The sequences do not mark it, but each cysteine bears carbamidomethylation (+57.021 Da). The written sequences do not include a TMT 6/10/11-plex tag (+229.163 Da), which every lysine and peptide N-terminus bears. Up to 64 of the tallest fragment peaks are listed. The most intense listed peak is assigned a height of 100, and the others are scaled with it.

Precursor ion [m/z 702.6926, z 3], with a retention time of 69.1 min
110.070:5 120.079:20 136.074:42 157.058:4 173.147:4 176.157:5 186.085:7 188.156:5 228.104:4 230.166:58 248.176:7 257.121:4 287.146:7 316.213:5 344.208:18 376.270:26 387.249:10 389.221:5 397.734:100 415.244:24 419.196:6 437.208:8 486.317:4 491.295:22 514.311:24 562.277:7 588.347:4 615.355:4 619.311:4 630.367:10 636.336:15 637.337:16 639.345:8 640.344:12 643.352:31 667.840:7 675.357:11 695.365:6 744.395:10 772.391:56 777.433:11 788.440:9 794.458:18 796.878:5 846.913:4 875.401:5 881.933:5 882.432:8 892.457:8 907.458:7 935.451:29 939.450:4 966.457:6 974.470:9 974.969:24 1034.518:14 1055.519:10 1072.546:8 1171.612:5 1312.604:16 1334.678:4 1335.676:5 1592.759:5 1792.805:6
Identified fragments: imm. F (120.079), imm. Y (136.074), tag ion (230.166), a1 (316.213), b1 (344.208), y1 (376.270), a2 (387.249), y4-NH3^2 (389.221), y4^2 (397.734), b2 (415.244), int. DFR (419.196), a3 (486.317), y2 (491.295), b3 (514.311), a4 (615.355), y3-NH3 (630.367), b4 (643.352), y8^2 (667.840), a5 (744.395), b5 (772.391), y4-NH3 (777.433), y4 (794.458), y10^2 (796.878), y12^2 (881.933), y12^2 iso1 (882.432), y5-NH3 (892.457), a6 (907.458), b6 (935.451), b7 (1034.518), y6-NH3 (1055.519), y6 (1072.546), y7 (1171.612), b9 (1312.604), y8 (1334.678), y8 iso1 (1335.676), y10 (1592.759)
Top candidate: NAVEEYVYDFRDK (near certain, 99%)
PTMs: only the fixed ones
Elemental formula: C90[13C]8H146N20[15N]2O29
Monoisotopic mass: 2105.0835 Da
Precursor error: -13.1 ppm
Bonds covered: 10 of 12
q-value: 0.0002
Protein match: Heat shock 70 kDa protein 4L (Hspa4l, P48722)
Location: 622-634
Organism: Mus musculus
Residues whose order the peaks leave open: Y8-D9, F10-R11

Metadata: This sample is of Mus musculus origin. Sample conditions: run type: fraction series; material: striatum; mixed conditions: vehicle + L-dopa and sitagliptin + L-dopa; fraction: fraction 03. The proteins were cleaved with trypsin. Acquisition details: instrument Orbitrap Exploris 240, fragmentation HCD.